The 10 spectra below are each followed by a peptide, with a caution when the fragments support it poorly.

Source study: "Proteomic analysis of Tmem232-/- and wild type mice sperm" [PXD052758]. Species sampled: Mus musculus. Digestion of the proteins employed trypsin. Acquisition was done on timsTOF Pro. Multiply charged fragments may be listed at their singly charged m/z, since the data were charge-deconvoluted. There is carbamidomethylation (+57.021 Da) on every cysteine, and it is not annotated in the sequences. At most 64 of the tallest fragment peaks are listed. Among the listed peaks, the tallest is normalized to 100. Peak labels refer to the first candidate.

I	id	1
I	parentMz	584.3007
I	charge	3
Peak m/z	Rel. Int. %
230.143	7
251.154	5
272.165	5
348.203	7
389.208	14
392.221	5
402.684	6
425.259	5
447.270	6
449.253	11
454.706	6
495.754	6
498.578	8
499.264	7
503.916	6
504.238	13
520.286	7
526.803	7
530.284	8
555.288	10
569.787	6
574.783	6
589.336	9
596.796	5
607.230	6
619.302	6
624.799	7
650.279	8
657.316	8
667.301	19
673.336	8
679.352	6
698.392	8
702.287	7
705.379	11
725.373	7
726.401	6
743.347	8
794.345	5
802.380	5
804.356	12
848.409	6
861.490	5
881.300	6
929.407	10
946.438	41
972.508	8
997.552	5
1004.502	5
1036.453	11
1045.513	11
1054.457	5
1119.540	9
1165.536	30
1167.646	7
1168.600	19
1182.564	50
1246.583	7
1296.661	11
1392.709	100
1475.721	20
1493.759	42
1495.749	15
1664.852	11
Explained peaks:
mz,ion
389.208,y3
504.238,y4
667.301,y5
804.356,y6
402.684,y6++
946.438,y8
1045.513,y9
1182.564,y10
1392.709,y12
1493.759,y13
555.288,y15+++
650.279,y5-NH3
929.407,y8-NH3
1165.536,y10-NH3
1475.721,y13-H2O
348.203,int. PLH
447.270,int. PLHV
449.253,int. TPLH
Top hit: SGLTPLHVAAHYDNQK (0.99)
Share of listed intensity explained: 55%
Species: Mus musculus

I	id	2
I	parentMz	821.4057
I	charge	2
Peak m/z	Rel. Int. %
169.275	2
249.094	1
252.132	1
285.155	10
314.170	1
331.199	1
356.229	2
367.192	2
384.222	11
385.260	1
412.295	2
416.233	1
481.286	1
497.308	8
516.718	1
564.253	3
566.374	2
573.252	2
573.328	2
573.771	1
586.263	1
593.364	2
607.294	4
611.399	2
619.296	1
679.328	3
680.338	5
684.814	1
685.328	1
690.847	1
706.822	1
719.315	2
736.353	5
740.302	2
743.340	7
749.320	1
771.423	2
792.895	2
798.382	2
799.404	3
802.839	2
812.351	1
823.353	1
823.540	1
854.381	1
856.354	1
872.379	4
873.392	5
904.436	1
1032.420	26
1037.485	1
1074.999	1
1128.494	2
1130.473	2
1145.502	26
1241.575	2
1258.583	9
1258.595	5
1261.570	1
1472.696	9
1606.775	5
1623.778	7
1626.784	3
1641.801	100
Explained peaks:
mz,ion
743.340,y6
872.379,y7
1032.420,y8
516.718,y8++
1145.502,y9
573.252,y9++
1258.583,y10
679.328,y11++
736.353,y12++
792.895,y13++
285.155,b3
384.222,b4
497.308,b5
619.296,b11++
854.381,y7-H2O
1128.494,y9-NH3
564.253,y9-H2O++
1241.575,y10-NH3
367.192,b4-NH3
593.364,b6-NH3
356.229,a4
1641.801,prec
Top hit: GINVILCEHSNTER (0.99)
Share of listed intensity explained: 71%
Species: Mus musculus

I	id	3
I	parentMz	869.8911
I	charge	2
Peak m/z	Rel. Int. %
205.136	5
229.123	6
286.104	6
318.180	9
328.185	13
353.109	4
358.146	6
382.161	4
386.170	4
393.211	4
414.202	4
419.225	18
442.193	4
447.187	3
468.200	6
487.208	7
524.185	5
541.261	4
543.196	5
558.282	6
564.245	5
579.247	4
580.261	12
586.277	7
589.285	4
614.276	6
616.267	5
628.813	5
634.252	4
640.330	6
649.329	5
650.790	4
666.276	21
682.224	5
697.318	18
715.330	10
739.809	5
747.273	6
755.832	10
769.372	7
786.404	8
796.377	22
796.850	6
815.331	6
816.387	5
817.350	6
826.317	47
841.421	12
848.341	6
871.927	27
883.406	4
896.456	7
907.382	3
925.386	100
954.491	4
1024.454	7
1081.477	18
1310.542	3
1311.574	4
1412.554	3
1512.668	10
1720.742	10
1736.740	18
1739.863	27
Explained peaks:
mz,ion
318.180,y3
419.225,y4
579.247,y5
666.276,y6
826.317,y7
925.386,y8
1024.454,y9
1081.477,y10
1310.542,y12
755.832,y14++
328.185,b3
715.330,b7
907.382,y8-H2O
796.850,y15-NH3++
697.318,b7-H2O
796.377,b8-H2O
Top hit: EVVTDNGVVCSCTNGK (0.99)
Share of listed intensity explained: 49%
Species: Mus musculus

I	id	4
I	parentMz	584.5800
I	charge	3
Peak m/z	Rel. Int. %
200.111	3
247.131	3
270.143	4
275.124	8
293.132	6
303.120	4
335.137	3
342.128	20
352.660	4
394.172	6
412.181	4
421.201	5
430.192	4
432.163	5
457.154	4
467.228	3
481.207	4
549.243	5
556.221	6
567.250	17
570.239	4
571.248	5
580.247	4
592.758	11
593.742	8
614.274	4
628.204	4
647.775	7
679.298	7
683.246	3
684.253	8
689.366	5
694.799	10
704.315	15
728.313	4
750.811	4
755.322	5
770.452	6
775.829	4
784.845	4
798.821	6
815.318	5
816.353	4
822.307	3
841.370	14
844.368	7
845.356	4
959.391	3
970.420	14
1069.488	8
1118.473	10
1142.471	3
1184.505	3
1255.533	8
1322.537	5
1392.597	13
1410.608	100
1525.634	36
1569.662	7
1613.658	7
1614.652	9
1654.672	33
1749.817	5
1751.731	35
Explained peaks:
mz,ion
567.250,y5
704.315,y6
352.660,y6++
549.243,y5-H2O
275.124,y5-H2O++
1751.731,prec
Top hit: M(ox)APSSESSAPSHSMSSR (0.60)

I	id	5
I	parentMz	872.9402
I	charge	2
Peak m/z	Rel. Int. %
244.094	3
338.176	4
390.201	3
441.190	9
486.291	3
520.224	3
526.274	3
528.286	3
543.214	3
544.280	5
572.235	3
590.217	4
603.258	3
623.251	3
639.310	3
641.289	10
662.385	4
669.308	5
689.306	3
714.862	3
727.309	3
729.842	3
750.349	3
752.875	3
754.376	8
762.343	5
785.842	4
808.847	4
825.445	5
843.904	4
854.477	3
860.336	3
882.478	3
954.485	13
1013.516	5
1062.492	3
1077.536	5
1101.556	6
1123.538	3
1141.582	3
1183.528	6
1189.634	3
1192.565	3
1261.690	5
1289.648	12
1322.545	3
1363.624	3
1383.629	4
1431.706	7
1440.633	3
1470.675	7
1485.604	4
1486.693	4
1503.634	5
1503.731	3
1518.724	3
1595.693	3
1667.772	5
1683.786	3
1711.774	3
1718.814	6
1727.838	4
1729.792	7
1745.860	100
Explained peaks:
mz,ion
338.176,y2
641.289,y5
754.376,y6
954.485,y8
1101.556,y9
1289.648,y11
714.862,y13-NH3++
Top hit: LGEGVSTFSILSTDYR (0.90)
Share of listed intensity explained: 15%
Species: Mus musculus

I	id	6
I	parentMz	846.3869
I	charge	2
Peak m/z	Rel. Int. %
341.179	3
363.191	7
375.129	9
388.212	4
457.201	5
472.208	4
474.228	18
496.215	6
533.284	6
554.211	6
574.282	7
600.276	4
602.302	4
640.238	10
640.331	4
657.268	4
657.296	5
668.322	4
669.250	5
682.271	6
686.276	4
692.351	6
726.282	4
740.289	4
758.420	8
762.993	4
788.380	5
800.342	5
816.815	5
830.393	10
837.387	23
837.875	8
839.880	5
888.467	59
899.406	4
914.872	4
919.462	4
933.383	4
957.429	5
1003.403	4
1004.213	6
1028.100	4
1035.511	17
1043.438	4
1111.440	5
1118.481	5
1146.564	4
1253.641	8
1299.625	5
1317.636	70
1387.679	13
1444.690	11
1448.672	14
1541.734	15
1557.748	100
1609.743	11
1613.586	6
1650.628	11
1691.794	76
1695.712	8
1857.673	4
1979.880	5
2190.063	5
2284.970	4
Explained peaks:
mz,ion
363.191,y3
692.351,y6
888.467,y8
1035.511,y9
1317.636,y12
1448.672,y13
375.129,b3
657.268,b6
1253.641,y12-CH4SO
1299.625,y12-H2O
640.238,b6-NH3
837.387,prec-H2O++
837.875,prec-NH3++
Top hit: QDMPNAM(ox)PVSELTDK (0.90)
Share of listed intensity explained: 34%
Species: Mus musculus

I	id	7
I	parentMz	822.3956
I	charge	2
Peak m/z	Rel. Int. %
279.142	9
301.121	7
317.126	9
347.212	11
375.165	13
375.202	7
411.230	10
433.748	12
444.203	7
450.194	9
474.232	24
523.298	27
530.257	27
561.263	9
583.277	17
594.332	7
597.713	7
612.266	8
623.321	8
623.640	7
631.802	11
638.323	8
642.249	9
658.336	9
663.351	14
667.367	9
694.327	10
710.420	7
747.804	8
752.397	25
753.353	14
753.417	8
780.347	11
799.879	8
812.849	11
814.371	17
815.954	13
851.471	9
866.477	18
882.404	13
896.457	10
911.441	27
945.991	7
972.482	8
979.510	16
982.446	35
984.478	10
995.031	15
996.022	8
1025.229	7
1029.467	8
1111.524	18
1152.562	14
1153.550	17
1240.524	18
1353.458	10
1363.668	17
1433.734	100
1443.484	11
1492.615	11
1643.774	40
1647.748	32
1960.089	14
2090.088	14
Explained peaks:
mz,ion
530.257,y4
780.347,y6
982.446,y8
1152.562,y10
375.165,b4-H2O
474.232,b5-H2O
Top hit: SAFSVGITTSYPEER (0.90)
Share of listed intensity explained: 13%

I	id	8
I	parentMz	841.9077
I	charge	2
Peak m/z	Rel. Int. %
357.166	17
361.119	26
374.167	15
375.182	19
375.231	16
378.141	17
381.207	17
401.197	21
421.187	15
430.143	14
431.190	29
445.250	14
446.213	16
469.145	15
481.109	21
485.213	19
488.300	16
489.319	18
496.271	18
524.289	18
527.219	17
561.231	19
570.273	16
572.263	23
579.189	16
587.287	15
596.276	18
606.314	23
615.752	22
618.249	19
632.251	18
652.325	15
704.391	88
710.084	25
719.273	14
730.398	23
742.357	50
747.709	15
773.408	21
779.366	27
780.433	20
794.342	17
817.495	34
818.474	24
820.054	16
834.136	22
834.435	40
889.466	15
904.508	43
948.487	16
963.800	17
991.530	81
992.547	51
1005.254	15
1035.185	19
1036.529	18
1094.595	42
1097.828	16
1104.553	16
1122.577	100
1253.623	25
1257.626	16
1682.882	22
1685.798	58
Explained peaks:
mz,ion
375.231,y3
704.391,y6
904.508,y8
991.530,y9
496.271,y9++
1122.577,y10
1253.623,y11
561.231,b5
1104.553,y10-H2O
Top hit: SINDMMSSLSELTVR (0.90)
Share of listed intensity explained: 26%
Species: Mus musculus

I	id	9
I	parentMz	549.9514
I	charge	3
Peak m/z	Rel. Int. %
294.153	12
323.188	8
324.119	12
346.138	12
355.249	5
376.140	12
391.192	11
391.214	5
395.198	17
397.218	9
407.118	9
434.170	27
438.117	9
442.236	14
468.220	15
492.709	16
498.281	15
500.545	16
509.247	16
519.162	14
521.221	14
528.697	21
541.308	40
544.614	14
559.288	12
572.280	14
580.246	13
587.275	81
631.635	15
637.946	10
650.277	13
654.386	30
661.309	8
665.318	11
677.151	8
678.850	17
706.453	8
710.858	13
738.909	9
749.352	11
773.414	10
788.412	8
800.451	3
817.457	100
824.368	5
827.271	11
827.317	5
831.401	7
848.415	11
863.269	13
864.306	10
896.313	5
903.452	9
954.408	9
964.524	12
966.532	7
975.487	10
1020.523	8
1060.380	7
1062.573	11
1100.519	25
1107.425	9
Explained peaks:
mz,ion
541.308,y5
654.386,y6
817.457,y7
964.524,y8
587.275,b5
831.401,b7
Top hit: KDQSQPFYLGHTVK (0.90)
Share of listed intensity explained: 30%
Species: Mus musculus

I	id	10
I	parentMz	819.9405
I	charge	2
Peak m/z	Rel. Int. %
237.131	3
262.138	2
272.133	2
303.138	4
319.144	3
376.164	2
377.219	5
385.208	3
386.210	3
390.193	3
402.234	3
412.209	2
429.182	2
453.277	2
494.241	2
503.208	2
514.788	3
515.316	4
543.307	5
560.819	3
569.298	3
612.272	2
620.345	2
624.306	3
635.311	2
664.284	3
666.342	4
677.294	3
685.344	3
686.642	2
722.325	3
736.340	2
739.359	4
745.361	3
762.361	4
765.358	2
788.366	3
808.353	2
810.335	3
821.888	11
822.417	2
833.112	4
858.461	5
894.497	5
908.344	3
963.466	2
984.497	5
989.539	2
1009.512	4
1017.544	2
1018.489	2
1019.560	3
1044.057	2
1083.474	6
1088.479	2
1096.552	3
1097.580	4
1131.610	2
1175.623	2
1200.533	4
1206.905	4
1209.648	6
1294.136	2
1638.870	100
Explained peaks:
mz,ion
377.219,y3
894.497,y8
1009.512,y9
1096.552,y10
1209.648,y11
543.307,b5
745.361,b7
858.461,b8
514.788,b10++
1175.623,b11
412.209,b4-H2O
515.316,a5
1638.870,prec
Top hit: KSDVISDIIGFSMVK (0.90)
Share of listed intensity explained: 49%
Species: Mus musculus